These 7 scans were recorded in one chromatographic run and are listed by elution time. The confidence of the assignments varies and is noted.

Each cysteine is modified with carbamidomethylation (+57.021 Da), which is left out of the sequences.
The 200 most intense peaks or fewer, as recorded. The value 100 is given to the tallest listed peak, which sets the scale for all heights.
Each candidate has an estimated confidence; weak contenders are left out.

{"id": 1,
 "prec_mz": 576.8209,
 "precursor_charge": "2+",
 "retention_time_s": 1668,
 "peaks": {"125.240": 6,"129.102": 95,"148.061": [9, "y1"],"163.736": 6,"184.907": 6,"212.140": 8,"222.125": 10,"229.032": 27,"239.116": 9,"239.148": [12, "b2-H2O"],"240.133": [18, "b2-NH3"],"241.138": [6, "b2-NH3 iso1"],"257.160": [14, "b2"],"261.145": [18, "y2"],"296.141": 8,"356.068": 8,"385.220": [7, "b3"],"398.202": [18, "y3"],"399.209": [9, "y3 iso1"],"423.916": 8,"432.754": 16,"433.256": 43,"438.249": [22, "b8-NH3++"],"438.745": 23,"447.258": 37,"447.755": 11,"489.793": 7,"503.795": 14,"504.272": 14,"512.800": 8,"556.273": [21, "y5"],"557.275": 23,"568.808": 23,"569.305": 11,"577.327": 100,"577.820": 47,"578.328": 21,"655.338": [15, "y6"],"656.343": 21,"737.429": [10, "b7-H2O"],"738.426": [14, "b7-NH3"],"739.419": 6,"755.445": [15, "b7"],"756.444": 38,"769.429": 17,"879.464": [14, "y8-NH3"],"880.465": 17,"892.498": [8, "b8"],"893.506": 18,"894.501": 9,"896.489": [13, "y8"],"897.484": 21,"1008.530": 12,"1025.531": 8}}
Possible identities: {"KQQLVASHLE": "almost certain"}
PTMs: none
Theoretical neutral mass: 1151.6299 Da
Intensity explained: 24%
Bonds covered: 7 of 9
Organism: Homo sapiens
Order not fixed by the main ion series: K1-Q2, A6-S7

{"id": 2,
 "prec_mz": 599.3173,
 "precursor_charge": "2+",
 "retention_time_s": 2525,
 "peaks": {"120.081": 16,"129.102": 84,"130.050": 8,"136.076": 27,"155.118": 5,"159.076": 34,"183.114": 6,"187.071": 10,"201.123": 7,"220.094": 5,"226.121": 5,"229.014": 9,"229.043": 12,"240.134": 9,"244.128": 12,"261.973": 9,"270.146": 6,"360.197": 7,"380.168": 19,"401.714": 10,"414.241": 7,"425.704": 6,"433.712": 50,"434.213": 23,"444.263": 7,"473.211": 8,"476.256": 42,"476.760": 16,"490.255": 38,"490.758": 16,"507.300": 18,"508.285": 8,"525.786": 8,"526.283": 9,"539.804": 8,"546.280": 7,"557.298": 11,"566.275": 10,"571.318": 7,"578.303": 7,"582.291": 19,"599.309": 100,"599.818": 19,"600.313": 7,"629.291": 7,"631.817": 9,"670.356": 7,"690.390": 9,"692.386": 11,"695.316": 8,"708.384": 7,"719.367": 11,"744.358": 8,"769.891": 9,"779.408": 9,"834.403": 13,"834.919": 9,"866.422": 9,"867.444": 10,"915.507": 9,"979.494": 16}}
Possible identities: not identified

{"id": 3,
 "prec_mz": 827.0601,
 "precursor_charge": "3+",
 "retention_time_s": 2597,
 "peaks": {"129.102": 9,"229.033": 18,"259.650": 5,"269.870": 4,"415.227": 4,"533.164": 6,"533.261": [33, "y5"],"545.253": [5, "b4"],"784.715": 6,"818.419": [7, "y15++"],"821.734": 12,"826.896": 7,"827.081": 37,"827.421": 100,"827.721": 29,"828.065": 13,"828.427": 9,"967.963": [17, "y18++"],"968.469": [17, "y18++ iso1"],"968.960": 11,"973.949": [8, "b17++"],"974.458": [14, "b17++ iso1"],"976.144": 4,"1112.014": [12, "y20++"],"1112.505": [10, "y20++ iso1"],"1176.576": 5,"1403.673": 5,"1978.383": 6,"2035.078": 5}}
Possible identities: {"KQCQPSDTVCASVRITDPSSSR": "about even"}

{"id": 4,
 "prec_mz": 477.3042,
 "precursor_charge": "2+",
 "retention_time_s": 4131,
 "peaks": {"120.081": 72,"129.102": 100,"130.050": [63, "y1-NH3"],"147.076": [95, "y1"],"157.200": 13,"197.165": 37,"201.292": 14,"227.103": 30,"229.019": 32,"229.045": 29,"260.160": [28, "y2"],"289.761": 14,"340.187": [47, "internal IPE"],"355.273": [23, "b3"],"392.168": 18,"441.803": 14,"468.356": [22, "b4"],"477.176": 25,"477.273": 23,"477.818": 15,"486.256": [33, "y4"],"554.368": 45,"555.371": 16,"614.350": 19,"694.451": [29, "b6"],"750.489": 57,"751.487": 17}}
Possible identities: {"KIIIPEIQ": "highly likely"}
PTMs: none
Theoretical neutral mass: 952.5957 Da
Intensity explained: 37%
Bonds covered: 4 of 7
Organism: Homo sapiens
Order not fixed by the main ion series: K1-I3, P5-E6

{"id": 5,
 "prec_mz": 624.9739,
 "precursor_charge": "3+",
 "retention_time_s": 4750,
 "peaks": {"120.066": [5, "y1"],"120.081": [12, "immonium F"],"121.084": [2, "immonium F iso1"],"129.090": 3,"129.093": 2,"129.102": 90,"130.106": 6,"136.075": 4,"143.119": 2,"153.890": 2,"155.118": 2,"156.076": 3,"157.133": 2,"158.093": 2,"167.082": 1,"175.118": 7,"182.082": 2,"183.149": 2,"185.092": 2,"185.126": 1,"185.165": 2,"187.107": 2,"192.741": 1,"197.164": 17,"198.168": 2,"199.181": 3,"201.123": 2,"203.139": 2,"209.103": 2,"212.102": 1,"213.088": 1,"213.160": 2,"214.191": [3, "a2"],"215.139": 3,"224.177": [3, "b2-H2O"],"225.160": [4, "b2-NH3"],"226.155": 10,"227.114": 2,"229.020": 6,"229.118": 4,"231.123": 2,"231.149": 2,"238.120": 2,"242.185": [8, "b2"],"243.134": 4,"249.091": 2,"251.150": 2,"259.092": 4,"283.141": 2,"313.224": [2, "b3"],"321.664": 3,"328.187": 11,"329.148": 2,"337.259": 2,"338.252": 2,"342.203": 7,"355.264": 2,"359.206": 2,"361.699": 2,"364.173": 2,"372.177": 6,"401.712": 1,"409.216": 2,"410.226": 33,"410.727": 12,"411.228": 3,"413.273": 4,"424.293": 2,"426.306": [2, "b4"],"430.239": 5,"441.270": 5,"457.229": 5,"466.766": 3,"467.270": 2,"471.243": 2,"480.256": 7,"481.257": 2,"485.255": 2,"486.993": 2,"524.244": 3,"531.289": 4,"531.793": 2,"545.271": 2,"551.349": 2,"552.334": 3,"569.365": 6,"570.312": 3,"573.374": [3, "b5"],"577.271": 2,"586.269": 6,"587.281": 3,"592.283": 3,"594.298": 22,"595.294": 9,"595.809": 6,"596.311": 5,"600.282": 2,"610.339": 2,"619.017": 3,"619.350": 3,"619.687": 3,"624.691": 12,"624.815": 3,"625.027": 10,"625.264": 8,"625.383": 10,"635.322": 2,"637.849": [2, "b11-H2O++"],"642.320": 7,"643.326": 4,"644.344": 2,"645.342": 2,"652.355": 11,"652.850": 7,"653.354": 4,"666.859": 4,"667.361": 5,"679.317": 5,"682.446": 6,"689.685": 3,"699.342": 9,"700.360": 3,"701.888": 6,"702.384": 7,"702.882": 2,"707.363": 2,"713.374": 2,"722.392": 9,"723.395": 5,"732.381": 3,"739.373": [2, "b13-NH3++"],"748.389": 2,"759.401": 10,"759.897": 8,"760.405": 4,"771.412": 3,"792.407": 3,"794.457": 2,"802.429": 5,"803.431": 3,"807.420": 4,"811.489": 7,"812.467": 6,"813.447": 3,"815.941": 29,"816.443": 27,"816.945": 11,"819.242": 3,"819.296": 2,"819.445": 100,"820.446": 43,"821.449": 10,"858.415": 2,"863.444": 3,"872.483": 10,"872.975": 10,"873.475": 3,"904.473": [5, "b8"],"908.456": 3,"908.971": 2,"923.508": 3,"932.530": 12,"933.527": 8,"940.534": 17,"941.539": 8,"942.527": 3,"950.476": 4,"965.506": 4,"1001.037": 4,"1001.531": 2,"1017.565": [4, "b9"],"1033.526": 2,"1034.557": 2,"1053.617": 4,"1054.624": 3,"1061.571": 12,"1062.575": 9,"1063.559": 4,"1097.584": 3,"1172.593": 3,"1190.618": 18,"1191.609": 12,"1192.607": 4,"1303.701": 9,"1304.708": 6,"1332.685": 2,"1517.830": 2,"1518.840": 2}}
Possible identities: {"KLAIFTDDIKM[+15.9949]DSQMT": "more likely than not", "KLAIFTDDIKMDSQM[+15.9949]T": "less likely"}
The fragments leave the site open.
Organism: Homo sapiens
Likely interfering peptide: KILDVLEEIPKNAAYR (3+, m/z 624.69): y1 175.118, y3 409.216, y4 480.256, b5 569.365, y5 594.298, b6 682.446, y6 722.392, b7 811.489, y7 819.445, y8 932.530, b8 940.534, b9 1053.617, y9 1061.571, y10 1190.618, y11 1303.701

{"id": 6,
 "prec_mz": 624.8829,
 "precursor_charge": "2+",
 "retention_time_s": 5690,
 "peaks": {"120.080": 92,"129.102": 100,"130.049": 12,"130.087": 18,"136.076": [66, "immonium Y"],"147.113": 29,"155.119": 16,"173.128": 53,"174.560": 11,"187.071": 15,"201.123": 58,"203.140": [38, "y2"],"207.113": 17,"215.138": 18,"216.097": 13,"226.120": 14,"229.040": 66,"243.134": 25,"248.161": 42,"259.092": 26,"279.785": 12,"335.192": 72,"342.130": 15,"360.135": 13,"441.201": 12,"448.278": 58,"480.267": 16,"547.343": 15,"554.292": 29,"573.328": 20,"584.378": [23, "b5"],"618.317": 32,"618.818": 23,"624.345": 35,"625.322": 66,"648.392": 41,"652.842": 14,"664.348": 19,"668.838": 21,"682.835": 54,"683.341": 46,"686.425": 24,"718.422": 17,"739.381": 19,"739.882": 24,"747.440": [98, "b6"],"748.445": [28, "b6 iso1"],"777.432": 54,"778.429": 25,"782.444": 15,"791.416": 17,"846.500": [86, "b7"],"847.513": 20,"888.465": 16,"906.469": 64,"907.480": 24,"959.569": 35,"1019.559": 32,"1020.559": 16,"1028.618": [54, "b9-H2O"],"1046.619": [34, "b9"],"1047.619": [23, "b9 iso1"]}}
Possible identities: {"KLLTQYVLSLA": "highly likely"}
PTMs: none
Theoretical neutral mass: 1247.7489 Da
Intensity explained: 22%
Bonds covered: 4 of 10
Organism: Homo sapiens
Order not fixed by the main ion series: K1-Q5, L8-S9, L10-A11
Likely interfering peptide: KKTSQIGESFEEILEETVISTK (4+, m/z 624.83): y1 147.113, y2 248.161, y3 335.192, y4 448.278, y5 547.343, y6 648.392, y7 777.432, y9 1019.559

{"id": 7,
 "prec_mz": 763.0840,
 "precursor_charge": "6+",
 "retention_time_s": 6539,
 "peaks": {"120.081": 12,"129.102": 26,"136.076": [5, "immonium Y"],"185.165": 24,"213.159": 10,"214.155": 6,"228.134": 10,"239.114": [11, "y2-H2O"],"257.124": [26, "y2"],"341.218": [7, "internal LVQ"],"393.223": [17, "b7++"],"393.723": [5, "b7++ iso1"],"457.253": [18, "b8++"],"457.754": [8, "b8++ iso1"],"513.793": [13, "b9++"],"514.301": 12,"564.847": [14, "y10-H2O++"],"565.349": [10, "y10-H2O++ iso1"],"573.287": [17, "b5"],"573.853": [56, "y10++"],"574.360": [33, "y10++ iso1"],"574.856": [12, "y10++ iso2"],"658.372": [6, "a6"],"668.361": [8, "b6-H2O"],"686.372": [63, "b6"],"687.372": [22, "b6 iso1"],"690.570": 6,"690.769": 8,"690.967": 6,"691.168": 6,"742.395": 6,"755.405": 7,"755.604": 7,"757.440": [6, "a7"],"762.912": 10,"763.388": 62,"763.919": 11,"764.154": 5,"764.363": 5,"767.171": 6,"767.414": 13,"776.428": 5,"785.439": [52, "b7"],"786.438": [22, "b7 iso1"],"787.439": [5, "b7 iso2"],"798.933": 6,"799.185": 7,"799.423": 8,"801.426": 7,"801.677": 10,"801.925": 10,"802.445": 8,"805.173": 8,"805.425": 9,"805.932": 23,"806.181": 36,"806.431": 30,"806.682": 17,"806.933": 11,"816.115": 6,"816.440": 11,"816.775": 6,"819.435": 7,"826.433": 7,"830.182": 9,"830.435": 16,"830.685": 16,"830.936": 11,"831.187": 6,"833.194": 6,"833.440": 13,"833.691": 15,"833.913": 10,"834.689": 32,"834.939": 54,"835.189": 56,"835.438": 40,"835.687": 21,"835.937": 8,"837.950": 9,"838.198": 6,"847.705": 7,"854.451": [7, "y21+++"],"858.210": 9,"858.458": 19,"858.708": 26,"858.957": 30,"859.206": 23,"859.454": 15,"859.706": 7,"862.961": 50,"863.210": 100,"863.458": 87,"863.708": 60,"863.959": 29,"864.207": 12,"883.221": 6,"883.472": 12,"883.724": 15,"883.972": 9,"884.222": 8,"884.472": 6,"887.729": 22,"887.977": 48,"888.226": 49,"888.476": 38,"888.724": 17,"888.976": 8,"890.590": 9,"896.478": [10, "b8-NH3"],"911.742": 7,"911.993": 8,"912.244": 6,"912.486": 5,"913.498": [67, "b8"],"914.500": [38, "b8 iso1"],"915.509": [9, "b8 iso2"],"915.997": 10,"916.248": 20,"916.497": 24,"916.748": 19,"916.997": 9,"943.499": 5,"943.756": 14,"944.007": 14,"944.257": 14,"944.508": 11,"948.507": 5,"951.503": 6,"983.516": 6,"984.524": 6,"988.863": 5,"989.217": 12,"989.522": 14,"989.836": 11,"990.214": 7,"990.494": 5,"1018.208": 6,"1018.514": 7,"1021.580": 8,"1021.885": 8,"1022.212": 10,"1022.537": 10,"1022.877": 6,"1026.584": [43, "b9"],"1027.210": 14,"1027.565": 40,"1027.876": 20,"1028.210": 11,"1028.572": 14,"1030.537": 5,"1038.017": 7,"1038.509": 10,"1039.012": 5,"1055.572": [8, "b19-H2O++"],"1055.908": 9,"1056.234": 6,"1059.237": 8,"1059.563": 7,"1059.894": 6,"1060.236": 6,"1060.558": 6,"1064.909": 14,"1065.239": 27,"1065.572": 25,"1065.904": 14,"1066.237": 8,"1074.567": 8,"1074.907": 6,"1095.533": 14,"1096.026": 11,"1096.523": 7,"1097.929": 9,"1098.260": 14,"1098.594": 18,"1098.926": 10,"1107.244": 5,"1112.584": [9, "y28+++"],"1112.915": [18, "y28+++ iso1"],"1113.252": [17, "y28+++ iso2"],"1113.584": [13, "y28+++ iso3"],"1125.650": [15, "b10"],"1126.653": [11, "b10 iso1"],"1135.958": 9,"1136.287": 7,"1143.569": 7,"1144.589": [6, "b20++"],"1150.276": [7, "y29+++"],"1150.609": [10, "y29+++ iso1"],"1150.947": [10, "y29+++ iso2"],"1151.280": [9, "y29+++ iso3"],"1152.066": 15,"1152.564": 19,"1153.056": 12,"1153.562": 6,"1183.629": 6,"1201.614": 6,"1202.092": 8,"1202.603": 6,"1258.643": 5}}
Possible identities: {"KSEVELVQLVIDGVNYLIDCERRLERGQDIRIPTPVIHT": "highly likely"}
PTMs: only the fixed ones
Theoretical neutral mass: 4572.4486 Da
Intensity explained: 24%
Bonds covered: 11 of 38
Organism: Homo sapiens
Order not fixed by the main ion series: K1-E5, D12-I18, D19-C20, E21-D29, I30-I37, H38-T39

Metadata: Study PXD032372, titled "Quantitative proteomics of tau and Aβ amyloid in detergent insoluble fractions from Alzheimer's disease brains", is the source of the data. Taxon: Homo sapiens. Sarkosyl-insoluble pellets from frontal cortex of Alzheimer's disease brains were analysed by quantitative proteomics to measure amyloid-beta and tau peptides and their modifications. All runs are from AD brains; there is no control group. Conditions of this sample: material: frontal cortex; clinical group: Alzheimer's disease. The protease here was Lys-N. Note that the data were acquired on Orbitrap Eclipse with HCD fragmentation.